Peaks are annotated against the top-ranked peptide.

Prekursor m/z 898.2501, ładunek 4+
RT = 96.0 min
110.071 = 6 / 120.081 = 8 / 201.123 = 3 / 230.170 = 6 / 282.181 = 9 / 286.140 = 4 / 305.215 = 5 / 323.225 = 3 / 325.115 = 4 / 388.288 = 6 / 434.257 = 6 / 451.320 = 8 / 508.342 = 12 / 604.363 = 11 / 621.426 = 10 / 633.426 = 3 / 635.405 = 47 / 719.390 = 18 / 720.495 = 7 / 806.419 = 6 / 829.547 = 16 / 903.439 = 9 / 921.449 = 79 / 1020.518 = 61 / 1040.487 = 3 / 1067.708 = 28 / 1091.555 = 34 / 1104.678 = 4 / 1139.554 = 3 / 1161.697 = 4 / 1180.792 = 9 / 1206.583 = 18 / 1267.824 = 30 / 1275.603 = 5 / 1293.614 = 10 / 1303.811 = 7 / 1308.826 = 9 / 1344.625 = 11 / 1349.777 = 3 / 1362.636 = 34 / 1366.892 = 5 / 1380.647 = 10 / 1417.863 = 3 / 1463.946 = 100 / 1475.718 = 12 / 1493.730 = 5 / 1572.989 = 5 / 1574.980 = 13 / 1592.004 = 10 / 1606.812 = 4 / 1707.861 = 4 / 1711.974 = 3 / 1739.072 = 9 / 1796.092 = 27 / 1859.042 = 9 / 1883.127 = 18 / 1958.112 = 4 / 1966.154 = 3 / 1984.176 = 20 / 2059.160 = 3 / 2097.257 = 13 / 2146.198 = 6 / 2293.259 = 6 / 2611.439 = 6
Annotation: Imm-F = 120.081, internal SI = 201.123, internal GLD = 286.140, intact tag = 305.215, b1 = 434.257, y1 = 451.320, b3 = 604.363, internal SIK(tmtpro) = 633.426, y3 = 635.405, b4 = 719.390, b5 = 806.419, internal PVSIK(tmtpro) = 829.547, b6-H2O = 903.439, b6 = 921.449, b7 = 1020.518, y4 = 1067.708, b8 = 1091.555, y5 = 1180.792, b9 = 1206.583, y6 = 1267.824, b10-H2O = 1275.603, b10 = 1293.614, b11-H2O = 1362.636, y7 = 1366.892, b11 = 1380.647, y8 = 1463.946, b12-H2O = 1475.718, b12 = 1493.730, y9-NH3 = 1574.980, y9 = 1592.004, b13 = 1606.812, b14 = 1707.861, y10 = 1739.072, y11 = 1796.092, y12 = 1883.127, y13-H2O = 1966.154, y13 = 1984.176, y14 = 2097.257
Suggested sequence: (tmtpro)-EGLDSDVADSSILTSGFQPVSIK(tmtpro)PSK(tmtpro) (almost certain, 99%)
Modified residues: a TMTpro tag on the N-terminus, a TMTpro tag on K23 and a TMTpro tag on K26
Molecular formula: C140[13C]21H264N32[15N]6O52
Error: +0.1 ppm
Share of listed intensity explained: 82%
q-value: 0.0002
Species: Rattus norvegicus
Residues the ladder does not order: G2-L3, P24-S25

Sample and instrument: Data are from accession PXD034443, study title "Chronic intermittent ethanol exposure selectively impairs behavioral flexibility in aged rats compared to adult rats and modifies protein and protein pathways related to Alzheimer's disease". This sample is of Rattus norvegicus origin. Experimental condition: material: hippocampus; time: young adult (8 weeks old at start); tmt mix: ethanol gavage and water gavage rats; fraction: 5. Proteolysis: trypsin. Instrument for these spectra: Q Exactive HF.